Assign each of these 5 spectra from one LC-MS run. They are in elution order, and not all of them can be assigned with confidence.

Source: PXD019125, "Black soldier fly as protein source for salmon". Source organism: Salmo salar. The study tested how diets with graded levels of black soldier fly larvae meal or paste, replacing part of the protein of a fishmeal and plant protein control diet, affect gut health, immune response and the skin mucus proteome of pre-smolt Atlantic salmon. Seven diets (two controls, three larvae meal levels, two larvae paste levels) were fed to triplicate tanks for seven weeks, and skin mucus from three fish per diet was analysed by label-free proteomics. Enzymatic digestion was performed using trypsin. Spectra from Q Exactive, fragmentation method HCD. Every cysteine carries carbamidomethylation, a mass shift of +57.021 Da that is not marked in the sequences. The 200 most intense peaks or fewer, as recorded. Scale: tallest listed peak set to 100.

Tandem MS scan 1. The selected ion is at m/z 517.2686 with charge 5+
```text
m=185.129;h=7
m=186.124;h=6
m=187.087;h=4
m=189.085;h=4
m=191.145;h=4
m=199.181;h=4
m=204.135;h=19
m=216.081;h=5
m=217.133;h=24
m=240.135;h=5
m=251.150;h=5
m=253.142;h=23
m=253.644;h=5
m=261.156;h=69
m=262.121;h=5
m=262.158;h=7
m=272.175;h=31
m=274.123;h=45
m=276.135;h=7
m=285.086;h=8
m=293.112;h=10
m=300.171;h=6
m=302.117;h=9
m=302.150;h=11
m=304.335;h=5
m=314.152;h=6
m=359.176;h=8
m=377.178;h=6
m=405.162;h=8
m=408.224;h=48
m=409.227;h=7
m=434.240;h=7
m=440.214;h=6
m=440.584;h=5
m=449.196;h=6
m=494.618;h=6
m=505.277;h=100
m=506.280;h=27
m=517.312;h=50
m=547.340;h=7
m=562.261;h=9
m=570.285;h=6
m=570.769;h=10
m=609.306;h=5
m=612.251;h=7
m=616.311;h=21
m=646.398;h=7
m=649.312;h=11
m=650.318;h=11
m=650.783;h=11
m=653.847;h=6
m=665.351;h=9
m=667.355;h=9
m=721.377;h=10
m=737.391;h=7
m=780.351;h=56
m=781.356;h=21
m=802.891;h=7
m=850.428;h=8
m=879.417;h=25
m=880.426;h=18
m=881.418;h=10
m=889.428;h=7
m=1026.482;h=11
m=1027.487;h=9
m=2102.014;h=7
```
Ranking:
1. IWDTTQKEHLLKYEYQPFGGK as its M+1 isotope, probability 0.90
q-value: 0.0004
Fragment annotation:
y(2)+ 204.135
y(3)+ 261.156
y(4)+ 408.224
y(5)+ 505.277
y(5)++ 253.142
y(11)++ 665.351
b(2)+ 300.171
y(2)-H2O+ 186.124
y(6)-NH3+ 616.311
a(2)+ 272.175
int(HL) 251.150
int(FGG) 262.121
int(YE) 293.112
int(PFG) 302.150
y(5)++ iso1 253.644
y(3)+ iso1 262.158
y(4)+ iso1 409.227
y(5)+ iso1 506.280

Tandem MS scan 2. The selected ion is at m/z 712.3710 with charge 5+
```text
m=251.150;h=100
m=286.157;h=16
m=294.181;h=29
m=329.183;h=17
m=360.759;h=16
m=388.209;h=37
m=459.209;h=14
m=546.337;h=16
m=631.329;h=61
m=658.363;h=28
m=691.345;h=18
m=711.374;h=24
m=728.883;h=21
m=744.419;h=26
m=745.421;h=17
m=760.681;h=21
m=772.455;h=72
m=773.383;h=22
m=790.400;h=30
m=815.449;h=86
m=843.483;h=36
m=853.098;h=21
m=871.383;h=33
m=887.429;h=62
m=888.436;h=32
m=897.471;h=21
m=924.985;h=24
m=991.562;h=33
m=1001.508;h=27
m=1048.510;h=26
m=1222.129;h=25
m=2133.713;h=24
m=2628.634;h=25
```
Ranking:
1. LHHVSGLAWIDEHTLVTTSHDASVKQWTLKF as its M+1 isotope, probability 0.55
2. LHHVSGLAWIDEHTLVTTSHDASVKQ(deam)WTLKF, probability 0.05
3. something else, probability 0.40
The extra dalton could be deamidation or an isotope peak.
Fragment annotation under the best match:
y(2)+ 294.181
y(21)++ 1222.129
b(2)+ 251.150
b(3)+ 388.209
b(6)+ 631.329
b(7)+ 744.419
b(8)+ 815.449
int(SGLA) 329.183
b(7)+ iso1 745.421

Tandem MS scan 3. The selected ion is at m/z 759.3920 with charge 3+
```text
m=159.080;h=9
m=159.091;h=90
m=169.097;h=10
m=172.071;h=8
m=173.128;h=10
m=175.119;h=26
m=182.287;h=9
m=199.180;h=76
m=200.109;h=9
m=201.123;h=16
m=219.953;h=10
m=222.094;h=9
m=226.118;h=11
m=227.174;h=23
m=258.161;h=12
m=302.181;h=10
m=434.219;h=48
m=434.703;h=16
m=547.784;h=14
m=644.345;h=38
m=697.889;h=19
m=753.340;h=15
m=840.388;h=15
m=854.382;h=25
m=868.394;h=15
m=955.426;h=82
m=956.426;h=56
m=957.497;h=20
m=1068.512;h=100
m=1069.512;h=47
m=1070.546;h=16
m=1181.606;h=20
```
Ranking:
1. ILWVKDSDHILTTGFDQMR as its M+1 isotope, probability 0.99
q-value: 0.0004
Fragment annotation:
y(1)+ 175.119
y(3)+ 434.219
y(6)+ 753.340
y(7)+ 854.382
y(8)+ 955.426
y(9)+ 1068.512
y(10)+ 1181.606
b(2)+ 227.174
b(8)+ 957.497
b(9)++ 547.784
a(2)+ 199.180
imm(W) 159.091
y(8)+ iso1 956.426
y(9)+ iso1 1069.512

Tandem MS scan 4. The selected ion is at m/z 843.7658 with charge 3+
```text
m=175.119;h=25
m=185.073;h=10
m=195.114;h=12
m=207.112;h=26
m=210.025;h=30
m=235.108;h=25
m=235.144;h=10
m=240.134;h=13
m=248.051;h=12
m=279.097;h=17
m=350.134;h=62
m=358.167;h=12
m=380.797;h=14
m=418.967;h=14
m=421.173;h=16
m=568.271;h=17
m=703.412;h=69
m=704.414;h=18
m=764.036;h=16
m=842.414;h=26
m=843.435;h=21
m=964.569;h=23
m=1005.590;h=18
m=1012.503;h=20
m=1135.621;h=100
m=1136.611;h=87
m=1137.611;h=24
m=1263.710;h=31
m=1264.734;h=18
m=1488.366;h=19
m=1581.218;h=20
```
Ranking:
1. AYDAVKDDSWLKGDFISTVQLR as its M+2 isotope, probability 0.90
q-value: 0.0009
From protein: Malate dehydrogenase (LOC106564857, A0A1S3L755)
Protein positions: 226-247
Fragment annotation:
y(1)+ 175.119
y(6)+ 703.412
y(10)+ 1135.621
y(11)+ 1263.710
b(2)+ 235.108
b(3)+ 350.134
b(4)+ 421.173
a(2)+ 207.112
int(YD) 279.097
y(6)+ iso1 704.414

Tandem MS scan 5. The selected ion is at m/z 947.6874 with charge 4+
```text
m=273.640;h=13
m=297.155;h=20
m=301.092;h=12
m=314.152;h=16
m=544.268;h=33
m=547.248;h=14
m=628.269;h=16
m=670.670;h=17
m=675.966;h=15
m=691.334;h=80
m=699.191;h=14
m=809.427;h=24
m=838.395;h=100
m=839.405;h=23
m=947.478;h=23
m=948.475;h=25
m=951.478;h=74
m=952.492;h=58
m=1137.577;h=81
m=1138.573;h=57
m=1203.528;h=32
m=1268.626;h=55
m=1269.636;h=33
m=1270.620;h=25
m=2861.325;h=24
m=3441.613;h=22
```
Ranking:
1. INSVKATCASNSGHPTTCCSAAELMSVLFFHTMR as its M+2 isotope, probability 0.45
2. INSVKATCASN(deam)SGHPTTCCSAAELMSVLFFHTMR as its M+1 isotope, probability 0.10
3. something else, probability 0.45
The extra dalton could be deamidation or an isotope peak.
Fragment annotation under the best match:
y(4)+ 544.268
y(5)+ 691.334
y(6)+ 838.395
y(7)+ 951.478
y(9)+ 1137.577
y(10)+ 1268.626
b(3)-H2O+ 297.155
y(6)+ iso1 839.405
y(9)+ iso1 1138.573
y(10)+ iso1 1269.636